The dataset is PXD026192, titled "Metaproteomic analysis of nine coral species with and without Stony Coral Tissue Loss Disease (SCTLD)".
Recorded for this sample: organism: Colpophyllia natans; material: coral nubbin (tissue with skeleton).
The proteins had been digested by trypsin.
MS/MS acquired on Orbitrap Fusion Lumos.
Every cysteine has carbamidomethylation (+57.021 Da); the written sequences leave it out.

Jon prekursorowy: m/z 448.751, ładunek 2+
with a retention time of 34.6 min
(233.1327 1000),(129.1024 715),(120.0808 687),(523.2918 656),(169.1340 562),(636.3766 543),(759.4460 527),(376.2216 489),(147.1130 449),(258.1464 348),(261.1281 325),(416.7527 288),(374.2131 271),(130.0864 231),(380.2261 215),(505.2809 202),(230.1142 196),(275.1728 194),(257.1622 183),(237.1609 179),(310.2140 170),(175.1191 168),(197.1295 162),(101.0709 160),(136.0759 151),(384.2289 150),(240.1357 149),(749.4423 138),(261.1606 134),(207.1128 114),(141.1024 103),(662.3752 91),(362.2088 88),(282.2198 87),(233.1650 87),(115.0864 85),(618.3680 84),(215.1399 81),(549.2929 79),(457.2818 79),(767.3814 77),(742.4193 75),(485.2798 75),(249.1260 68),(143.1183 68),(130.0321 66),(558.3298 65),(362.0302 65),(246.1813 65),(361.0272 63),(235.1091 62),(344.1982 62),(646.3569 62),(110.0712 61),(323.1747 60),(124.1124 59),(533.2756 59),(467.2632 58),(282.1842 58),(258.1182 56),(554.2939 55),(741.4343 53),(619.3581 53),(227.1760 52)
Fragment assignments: 101.0709 = Q immonium, 120.0808 = F immonium, 129.1024 = y1-H2O, 130.0864 = y1-NH3, 147.1130 = y1, 197.1295 = b2-CH4SO, 227.1760 = int. LL, 230.1142 = int. TQ, 233.1327 = a2, 233.1650 = int. LF-CO, 249.1260 = int. FT, 257.1622 = y2-H2O, 258.1464 = y2-NH3, 261.1281 = b2, 261.1606 = int. LF, 275.1728 = y2, 310.2140 = b3-CH4SO, 344.1982 = int. LFT-H2O, 362.2088 = int. LFT, 374.2131 = b3, 376.2216 = y3, 416.7527 = p-CH4SO++, 457.2818 = b4-CH4SO, 505.2809 = y4-H2O, 523.2918 = y4, 558.3298 = b5-CH4SO, 618.3680 = y5-H2O, 636.3766 = y5
Call: M[Oxidation]LLFTQK
Confidence in the match: confident
Also possible: none
PTMs: oxidation on M1
Calculated mass: 895.4837 Da
Bonds covered: 5 of 6
Precursor neutral mass: 895.487 Da
Order not fixed by the main ion series: M1-L2